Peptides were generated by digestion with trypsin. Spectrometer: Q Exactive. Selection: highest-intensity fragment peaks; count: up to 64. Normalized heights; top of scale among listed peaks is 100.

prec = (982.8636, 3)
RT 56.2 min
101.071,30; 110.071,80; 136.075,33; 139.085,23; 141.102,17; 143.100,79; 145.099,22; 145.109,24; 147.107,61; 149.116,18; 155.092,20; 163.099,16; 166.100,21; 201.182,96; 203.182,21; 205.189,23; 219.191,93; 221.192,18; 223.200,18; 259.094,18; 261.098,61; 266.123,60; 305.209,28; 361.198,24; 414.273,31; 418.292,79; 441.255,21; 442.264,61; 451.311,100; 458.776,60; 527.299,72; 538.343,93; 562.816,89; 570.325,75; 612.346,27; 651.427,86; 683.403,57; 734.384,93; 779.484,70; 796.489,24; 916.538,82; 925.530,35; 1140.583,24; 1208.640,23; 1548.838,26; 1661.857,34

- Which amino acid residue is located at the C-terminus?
  The residue is lysine (K).

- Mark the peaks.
  Imm-Q at 101.071, Imm-H at 110.071, Imm-Y at 136.075, internal-HQ at 266.123, tag ion at 305.209, a1 at 414.273, b1 at 442.264, y1 at 451.311, y5 2+ at 458.776, b6 2+ at 527.299, y2 at 538.343, b7 2+ at 562.816, b2 at 570.325, b8 2+ at 612.346, y3 at 651.427, b3 at 683.403, b10 2+ at 734.384, y4 at 779.484, b4 at 796.489, y5 at 916.538, b5 at 925.530

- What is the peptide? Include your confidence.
  - [iTRAQ8plex]-HQILEQAVEDYAETVHQLSK[iTRAQ8plex] (prob. 99%)

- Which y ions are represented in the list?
  y1, y2, y3, y4 and y5.

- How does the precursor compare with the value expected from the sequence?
  The calculated m/z equals 982.8642; accordingly, the error equals -0.6 ppm.

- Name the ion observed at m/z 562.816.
  That peak, m/z 562.816, is b7 2+: the first 7 residues (HQILEQA), charge 2+.

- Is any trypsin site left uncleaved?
  Zero missed sites.